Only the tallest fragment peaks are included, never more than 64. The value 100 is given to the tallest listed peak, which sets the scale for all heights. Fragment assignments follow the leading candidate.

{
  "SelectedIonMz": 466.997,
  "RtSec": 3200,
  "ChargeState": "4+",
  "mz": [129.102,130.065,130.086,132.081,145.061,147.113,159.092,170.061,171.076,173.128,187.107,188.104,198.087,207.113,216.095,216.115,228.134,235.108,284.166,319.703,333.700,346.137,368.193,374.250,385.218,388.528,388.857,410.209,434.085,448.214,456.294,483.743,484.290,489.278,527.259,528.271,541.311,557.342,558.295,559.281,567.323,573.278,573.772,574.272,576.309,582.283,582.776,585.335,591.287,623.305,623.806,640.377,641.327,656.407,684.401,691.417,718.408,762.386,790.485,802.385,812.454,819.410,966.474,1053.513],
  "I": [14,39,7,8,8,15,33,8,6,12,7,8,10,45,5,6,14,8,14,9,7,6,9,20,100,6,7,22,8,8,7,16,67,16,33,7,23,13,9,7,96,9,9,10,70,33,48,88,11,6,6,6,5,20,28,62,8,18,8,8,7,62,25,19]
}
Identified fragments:
147.113 y1
374.250 y3
489.278 y4
576.309 y5
762.386 y6
819.410 y7
410.209 y7++
966.474 y8
483.743 y8++
1053.513 y9
527.259 y9++
591.287 y10++
385.218 b3
484.290 b4
585.335 b5
684.401 b6
812.454 b7
129.102 y1-H2O
130.086 y1-NH3
558.295 y5-H2O
559.281 y5-NH3
802.385 y7-NH3
582.283 y10-H2O++
582.776 y10-NH3++
368.193 b3-NH3
567.323 b5-H2O
284.166 b5-H2O++
333.700 b6-H2O++
456.294 a4
557.342 a5
656.407 a6
207.113 int(SF-CO)
228.134 int(VQ)
235.108 int(SF)
159.092 imm. W
Leading candidate: RLDVTVQSFGWSDRAK (confidence 99%)
Elemental formula: C82H129N25O25
Monoisotopic mass: 1863.9591 Da
Share of listed intensity explained: 76%
Bond coverage: 12 of 15
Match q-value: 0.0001
Order not shown by the fragments: R1-D3, R14-A15

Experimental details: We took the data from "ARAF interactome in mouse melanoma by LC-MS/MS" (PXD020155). Material from Mus musculus was analysed. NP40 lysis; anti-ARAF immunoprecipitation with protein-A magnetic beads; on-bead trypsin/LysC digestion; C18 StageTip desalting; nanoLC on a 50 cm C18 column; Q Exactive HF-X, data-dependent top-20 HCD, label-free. Recorded for this sample: strain: NRAS-mutated mouse melanoma cells; material: cultured melanoma cells; medium: HAM F-12 with 10% fetal bovine serum; extract: anti-ARAF immunoprecipitation, on-bead tryptic digest. The peptides result from digestion with trypsin. For these measurements the instrument was Q Exactive HF-X and fragmentation was done by HCD.